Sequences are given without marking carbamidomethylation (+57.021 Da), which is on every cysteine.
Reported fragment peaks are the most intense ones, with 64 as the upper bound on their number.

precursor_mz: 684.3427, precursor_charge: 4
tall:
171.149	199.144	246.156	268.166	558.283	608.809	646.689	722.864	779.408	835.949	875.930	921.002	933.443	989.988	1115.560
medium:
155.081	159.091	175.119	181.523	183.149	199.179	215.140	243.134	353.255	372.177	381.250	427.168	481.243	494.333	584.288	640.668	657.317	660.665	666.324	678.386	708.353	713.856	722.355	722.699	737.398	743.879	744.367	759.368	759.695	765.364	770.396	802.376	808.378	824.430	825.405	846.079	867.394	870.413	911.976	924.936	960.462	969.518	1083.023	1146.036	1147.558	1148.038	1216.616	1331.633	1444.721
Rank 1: VVLEEWLDTYAGKDWESRPVDAR, probability 0.99
Modified residues: none
Backbone bonds with an ion: 13 of 22
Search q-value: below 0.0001
Fragment ions: immonium W = 159.09, a_2 = 171.15, y_1 = 175.12, b_2 = 199.14, internal LE-28 = 215.14, internal LE = 243.13, y_2 = 246.16, internal LEE = 372.18, y_9^2 = 558.28, y_15^3 = 584.29, y_12^2 = 708.35, y_18^3 = 722.36, y_13^2 = 743.88, b_13-17^2 = 744.37, y_19^3 = 765.36, y_20^3 = 808.38, y_14^2 = 825.41, y_21^3 = 846.08, y_15^2 = 875.93, y_16-17^2 = 924.94, y_16^2 = 933.44, y_17^2 = 989.99, y_18^2 = 1083.02, y_9 = 1115.56, y_19^2 = 1147.56
Probable co-eluting peptide: LPGLLIIDTPGHSSFTNLR, 3+, precursor 684.38. Ions: b_3 = 268.17, b_4 = 381.25, b_5 = 494.33, y_6 = 737.40, y_7 = 824.43, y_12 = 1331.63, y_13 = 1444.72

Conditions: The sample analysed here came from Toxoplasma gondii ME49. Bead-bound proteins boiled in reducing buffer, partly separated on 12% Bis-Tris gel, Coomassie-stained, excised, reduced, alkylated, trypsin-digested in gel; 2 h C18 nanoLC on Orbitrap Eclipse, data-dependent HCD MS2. The sample: strain: ME49; extract: in-gel tryptic digest. Protein cleavage by trypsin. The data come from Orbitrap Eclipse.